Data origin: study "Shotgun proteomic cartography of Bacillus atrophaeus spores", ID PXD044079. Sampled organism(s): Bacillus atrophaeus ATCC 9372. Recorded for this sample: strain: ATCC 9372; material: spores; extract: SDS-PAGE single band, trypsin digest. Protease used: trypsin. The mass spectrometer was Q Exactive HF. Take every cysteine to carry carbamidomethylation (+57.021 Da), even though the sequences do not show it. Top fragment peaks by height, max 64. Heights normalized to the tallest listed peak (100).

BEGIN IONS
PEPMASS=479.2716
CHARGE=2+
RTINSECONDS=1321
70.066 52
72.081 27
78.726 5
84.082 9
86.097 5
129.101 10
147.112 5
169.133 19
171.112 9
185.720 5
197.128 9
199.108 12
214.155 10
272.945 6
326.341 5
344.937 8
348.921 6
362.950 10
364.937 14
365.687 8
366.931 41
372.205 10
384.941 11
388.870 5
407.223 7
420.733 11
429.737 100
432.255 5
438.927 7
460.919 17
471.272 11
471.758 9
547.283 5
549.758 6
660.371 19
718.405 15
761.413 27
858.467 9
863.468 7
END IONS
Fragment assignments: imm P (70.07), imm V (72.08), imm K-NH3 (84.08), imm L/I (86.10), y1-H2O (129.10), y1 (147.11), a2 (169.13), int PT-CO (171.11), b2 (197.13), int PT (199.11), y6-H2O++ (372.21), y7-H2O++ (420.73), y7++ (429.74), y3 (432.26), y4 (547.28), y5 (660.37), y6 (761.41), y7 (858.47)
First choice: VPTIDREK (prob. 99%)
Mods: none
Elemental formula: C41H72N12O14
Monoisotopic mass: 956.5291 Da
Precursor mass error: -0.5 ppm
Backbone bonds with an ion: 6 of 7
Organism: Bacillus atrophaeus
Stretches of unproven order: R6-E7